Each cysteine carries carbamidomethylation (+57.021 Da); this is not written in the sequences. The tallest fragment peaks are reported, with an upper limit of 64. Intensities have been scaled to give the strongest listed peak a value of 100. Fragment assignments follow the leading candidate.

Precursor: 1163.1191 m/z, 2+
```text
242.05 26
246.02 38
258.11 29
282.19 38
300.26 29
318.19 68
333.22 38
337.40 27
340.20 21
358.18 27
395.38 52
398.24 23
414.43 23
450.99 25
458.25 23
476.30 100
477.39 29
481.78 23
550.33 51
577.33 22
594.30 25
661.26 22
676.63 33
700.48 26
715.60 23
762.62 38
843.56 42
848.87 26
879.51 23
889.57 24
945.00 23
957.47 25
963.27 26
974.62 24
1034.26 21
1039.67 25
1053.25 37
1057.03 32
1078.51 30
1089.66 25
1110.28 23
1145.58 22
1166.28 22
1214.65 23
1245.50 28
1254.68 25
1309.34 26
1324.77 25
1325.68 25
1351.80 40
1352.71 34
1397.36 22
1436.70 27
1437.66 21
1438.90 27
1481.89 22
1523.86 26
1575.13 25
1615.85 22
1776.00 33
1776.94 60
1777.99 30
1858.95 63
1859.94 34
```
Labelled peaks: 476.30 [y4], 577.33 [y5 +T], 974.62 [y9], 1089.66 [y10 +D], 1436.70 [y13 +FSI], 1776.00 [y16 +PEL], 300.26 [b3 +(fo)-GIT], 550.33 [b5 +LH], 889.57 [b8 +PEL], 1351.80 [b12], 676.63 [b12^2], 458.25 [y4-H2O], 843.56 [y8-NH3], 879.51 [y16-H2O^2], 282.19 [b3-H2O], 395.38 [b4-H2O], 957.47 [y9-NH3 or y17^2], 477.39 [y4+i], 1352.71 [b12+i], 1437.66 [y13+i]
Proposed peptide: (fo)-GITLHPELFSIDNGLLTPTMK
Confidence: very weak, 30%
Precursor neutral mass: 2324.224 Da

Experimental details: Source species: Homo sapiens. Cryosections lysed in SDS buffer with sonication, reduced (TCEP), alkylated (IAA), S-Trap trypsin digestion; nano-LC C18 120 min gradient, DIA acquisition on Orbitrap with iRT standards; MaxQuant library-based LFQ. Sample details: material: skeletal muscle biopsy; clinical group: healthy (no neuromuscular disorder); extract: whole tissue protein lysate, tryptic digest. Proteins were digested with trypsin. Fragmentation was carried out by HCD, with Orbitrap Fusion Lumos as the instrument. Fragment m/z values are accurate only to about 0.5.